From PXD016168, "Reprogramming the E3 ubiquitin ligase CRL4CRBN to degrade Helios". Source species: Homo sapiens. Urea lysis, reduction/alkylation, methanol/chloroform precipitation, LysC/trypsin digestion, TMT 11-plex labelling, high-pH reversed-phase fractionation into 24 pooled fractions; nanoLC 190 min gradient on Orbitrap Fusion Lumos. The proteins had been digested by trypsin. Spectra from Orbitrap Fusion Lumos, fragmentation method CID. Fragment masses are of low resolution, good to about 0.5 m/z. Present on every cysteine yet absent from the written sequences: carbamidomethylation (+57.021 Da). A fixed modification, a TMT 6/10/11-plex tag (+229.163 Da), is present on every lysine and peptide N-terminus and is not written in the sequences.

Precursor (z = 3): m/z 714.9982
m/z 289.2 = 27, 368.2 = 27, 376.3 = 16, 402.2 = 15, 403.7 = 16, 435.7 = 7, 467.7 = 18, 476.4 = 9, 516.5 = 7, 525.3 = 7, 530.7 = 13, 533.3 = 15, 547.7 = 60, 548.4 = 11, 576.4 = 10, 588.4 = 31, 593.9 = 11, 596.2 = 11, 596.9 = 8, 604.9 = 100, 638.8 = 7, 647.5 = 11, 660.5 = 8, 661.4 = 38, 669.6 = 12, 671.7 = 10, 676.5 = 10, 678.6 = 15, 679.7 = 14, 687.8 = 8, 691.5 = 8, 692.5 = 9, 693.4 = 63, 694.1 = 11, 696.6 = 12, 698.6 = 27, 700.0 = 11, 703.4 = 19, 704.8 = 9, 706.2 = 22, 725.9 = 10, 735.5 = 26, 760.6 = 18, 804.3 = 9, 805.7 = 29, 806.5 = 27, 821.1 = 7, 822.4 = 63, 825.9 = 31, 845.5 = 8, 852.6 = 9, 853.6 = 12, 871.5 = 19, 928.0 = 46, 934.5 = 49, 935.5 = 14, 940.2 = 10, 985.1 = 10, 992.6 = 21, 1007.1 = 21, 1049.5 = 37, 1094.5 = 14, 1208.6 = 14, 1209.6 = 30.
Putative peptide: MAGVM(+15.99)AQCGGLECMLNR
Probability: 90%
Other contenders: M(+15.99)AGVMAQCGGLECMLNR (5%)
These differ only in where the modification sits.
Mods: oxidation on M5 | Calculated monoisotopic mass: 2141.9715 Da | Precursor error: +0.6 ppm | Share of listed intensity explained: 58% | Taxon: Homo sapiens | Measured neutral mass: 2141.973 Da | Stretches of unproven order: M1-V4
Explained peaks (first sequence): b10++ at 604.9, y5 at 693.4, y6 at 822.4, b8++ at 547.7, b7 at 934.5, b15++ at 928.0, b11++ at 661.4, y9 at 1049.5, b4 at 588.4, y10 at 1209.6, y2 at 289.2, b5 at 735.5, y8 at 992.6, b14++ at 871.5, y4 at 533.3, y3 at 402.2, y7 at 935.5, b10 at 1208.6, b8 at 1094.5, y11++ at 669.6, b12++ at 725.9, b9++ at 576.4, b16++ at 985.1, y12++ at 704.8, y9++ at 525.3, y9-H2O++ at 516.5